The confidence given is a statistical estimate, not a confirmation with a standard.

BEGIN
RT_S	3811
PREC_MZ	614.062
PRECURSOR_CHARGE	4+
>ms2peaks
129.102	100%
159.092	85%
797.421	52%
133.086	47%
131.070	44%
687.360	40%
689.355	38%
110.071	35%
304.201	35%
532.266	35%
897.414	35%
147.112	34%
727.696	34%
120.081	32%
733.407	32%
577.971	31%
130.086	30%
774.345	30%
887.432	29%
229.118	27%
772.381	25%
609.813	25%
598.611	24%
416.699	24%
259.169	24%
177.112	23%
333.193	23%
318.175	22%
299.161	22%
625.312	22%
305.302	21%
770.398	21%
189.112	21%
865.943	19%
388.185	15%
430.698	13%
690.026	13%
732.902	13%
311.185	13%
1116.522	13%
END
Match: GSKDFSTHEIFRMEQLLTWK, probability 90%
Molecular formula: C111H169N29O32S; Calculated mass: 2452.2209 Da; Bonds covered: 9 of 19; Protein match: Disintegrin and metalloproteinase domain-containing protein 33 (ADAM33, Q9BZ11); Species: Homo sapiens
Peak assignments: 129.102: y1-H2O, 159.092: imm. W, 797.421: y12(2+), 689.355: y16(3+), 110.071: imm. H, 897.414: b15(2+), 147.112: y1, 727.696: y17(3+), 120.081: imm. F, 130.086: y1-NH3, 609.813: p-NH3(4+), 598.611: b15(3+), 333.193: y2, 770.398: y18(3+), 865.943: y13(2+), 388.185: b4, 430.698: b8(2+), 732.902: y11(2+)

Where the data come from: The sample originates from Homo sapiens. Digested with trypsin. Precursors were fragmented using HCD.